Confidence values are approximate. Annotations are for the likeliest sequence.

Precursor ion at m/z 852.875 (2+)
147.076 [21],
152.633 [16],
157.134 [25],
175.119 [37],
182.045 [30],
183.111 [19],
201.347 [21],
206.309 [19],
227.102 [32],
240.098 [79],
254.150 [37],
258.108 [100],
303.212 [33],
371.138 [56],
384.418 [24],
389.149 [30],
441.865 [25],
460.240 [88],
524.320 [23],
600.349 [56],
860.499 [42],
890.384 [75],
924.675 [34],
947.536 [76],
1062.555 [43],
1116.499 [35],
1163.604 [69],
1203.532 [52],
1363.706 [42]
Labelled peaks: y4 at 460.240; y8 at 890.384; y10 at 1116.499; y11 at 1203.532; b2 at 258.108; b3 at 389.149; b2-H2O at 240.098; b3-H2O at 371.138; int PE at 227.102
Top candidate: EQMISPEPDMSPESK, fairly confident, 90%
Modified residues: none; Formula: C70H113N17O28S2; Intensity explained: 44%; Cleavages seen: 6 of 14; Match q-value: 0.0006

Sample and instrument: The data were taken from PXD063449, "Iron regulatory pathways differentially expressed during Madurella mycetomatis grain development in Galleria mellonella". Sample from Madurella mycetomatis. The sample: strain: MM55; material: mycelia; treatment: iron limitation; time: 7 days; medium: iron-deplete yeast nitrogen base with glucose and glutamine, pH 6.5; extract: SDS lysate, FASP tryptic digest. The peptides result from digestion with trypsin. The peptide ions were fragmented by HCD; the mass spectrometer was Q Exactive.